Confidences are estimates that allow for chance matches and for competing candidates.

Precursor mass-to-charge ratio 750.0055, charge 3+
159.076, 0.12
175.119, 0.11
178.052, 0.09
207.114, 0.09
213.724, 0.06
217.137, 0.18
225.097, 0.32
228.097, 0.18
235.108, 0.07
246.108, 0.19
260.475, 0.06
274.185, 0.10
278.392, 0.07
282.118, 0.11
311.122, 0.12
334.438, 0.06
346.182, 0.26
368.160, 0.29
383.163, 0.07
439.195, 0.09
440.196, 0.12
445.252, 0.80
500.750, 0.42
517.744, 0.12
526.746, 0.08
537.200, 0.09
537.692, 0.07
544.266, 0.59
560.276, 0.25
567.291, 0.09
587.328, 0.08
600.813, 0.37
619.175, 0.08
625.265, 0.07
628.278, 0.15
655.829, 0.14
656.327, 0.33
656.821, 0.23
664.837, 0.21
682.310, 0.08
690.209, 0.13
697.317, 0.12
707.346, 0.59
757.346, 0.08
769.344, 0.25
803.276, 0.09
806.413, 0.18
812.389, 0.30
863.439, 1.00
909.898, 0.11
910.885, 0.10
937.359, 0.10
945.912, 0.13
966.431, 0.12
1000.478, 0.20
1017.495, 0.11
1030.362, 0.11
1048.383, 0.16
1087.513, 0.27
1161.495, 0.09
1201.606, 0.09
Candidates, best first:
1. SASIAHDSC(triox)QISHGVFDVGNR: 0.90
Modifications: trioxidation on C9 | Mass error: -1.2 ppm | Cleavages seen: 17 of 20 | From protein: Uncharacterized protein (BATR1942_03655, A0ABM5LV06) | Protein positions: 44-64 | Precursor neutral mass: 2246.995 Da
Fragment matches: b2 (159.076); y1 (175.119); internal-SH (225.097); b3-H2O (228.097); b3 (246.108); internal-SHG (282.118); y3 (346.182); y4 (445.252); y9 2+ (500.750); y10 2+ (544.266); y5 (560.276); b6 (567.291); y11 2+ (600.813); y12-H2O 2+ (655.829); y12-NH3 2+ (656.327); y12 2+ (664.837); b7 (682.310); y19 3+ (697.317); y6 (707.346); b8 (769.344); y7 (806.413); y8 (863.439); y16 2+ (909.898); y9 (1000.478); b10 (1048.383); y10 (1087.513); b11 (1161.495)

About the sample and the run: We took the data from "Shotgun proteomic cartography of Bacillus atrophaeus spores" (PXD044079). Sampled organism(s): Bacillus atrophaeus ATCC 9372. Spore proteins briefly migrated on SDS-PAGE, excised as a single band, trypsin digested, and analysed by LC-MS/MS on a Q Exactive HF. Peptides were generated by digestion with trypsin. Run on Q Exactive HF.